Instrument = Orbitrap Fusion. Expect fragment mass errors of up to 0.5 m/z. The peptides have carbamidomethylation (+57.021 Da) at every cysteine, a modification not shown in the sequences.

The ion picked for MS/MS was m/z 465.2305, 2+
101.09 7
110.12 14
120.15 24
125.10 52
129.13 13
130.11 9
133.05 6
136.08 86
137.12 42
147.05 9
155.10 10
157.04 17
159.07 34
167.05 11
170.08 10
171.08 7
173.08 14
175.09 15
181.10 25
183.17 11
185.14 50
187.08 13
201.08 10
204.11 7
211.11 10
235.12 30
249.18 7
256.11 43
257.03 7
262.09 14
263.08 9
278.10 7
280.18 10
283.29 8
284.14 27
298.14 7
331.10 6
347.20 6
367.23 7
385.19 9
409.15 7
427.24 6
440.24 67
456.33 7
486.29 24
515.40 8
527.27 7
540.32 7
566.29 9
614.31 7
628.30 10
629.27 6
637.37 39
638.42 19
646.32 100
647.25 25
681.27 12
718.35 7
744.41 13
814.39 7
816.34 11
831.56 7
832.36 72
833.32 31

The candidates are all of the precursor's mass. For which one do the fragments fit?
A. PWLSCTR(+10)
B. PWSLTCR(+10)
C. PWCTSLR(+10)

Option: C; peptide: PWCTSLR(+10).

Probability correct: 99%
Explained peaks: y1 = 185.14; y2 = 298.14; y3 = 385.19; y4 = 486.29; y5 = 646.32; y6 = 832.36; b2 = 284.14; y1-H2O = 167.05; y2-H2O = 280.18; y3-H2O = 367.23; y5-H2O = 628.30; y6-H2O = 814.39; b4-H2O = 527.27; b5-H2O = 614.31; a2 = 256.11; prec-H2O²⁺ = 456.33; imm. W = 159.07; y5 13C = 647.25; y6 13C = 833.32